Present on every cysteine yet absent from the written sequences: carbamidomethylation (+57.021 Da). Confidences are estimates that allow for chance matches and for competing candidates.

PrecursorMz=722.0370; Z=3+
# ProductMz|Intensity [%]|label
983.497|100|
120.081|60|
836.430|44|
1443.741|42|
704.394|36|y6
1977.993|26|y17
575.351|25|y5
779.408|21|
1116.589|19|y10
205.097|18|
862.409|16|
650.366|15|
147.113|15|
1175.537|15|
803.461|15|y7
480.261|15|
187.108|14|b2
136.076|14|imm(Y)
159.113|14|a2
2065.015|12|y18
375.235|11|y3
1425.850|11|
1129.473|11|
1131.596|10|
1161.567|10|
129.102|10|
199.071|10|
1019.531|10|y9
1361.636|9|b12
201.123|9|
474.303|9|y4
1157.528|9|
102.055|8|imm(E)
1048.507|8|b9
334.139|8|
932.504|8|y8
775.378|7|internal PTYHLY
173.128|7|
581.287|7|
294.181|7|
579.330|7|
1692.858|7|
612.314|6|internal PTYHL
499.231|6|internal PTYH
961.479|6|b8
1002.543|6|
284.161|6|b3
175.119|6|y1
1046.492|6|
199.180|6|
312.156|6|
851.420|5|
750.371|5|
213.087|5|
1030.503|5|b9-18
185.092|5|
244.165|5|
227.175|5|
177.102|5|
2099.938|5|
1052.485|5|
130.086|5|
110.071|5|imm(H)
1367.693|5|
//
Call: VSPTYHLYSPSEVETVISR
Estimated confidence: 99%
Competing matches: none in contention
Mods: none
Molecular formula: C97H150N24O32
Error: +2.0 ppm
Explained intensity: 34%
Bond coverage: 13 of 18

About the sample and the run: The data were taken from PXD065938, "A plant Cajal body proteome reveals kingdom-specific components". The sample comes from Nicotiana benthamiana. The study isolates plant Cajal bodies from Nicotiana benthamiana leaves by fluorescence-activated nuclei and particle sorting of coilin-GFP-labelled particles and profiles them by label-free proteomics against nuclear input and negative-control samples. TurboID proximity labelling with Cajal body proteins as baits, against free TurboID, complements the isolated proteome. The deposited runs are search-engine peak list partitions, each pooling spectra from all samples of one experiment. Sample details: material: leaf nuclear fractions and isolated Cajal bodies; extract: fluorescence-activated sorted nuclei and particles, crosslink reversed; method: label-free, Orbitrap Exploris 480, top20 HCD; pooled peak list. The protease here was trypsin. These are deconvoluted peaks, so an ion of higher charge, the precursor included, can appear at its 1+ m/z.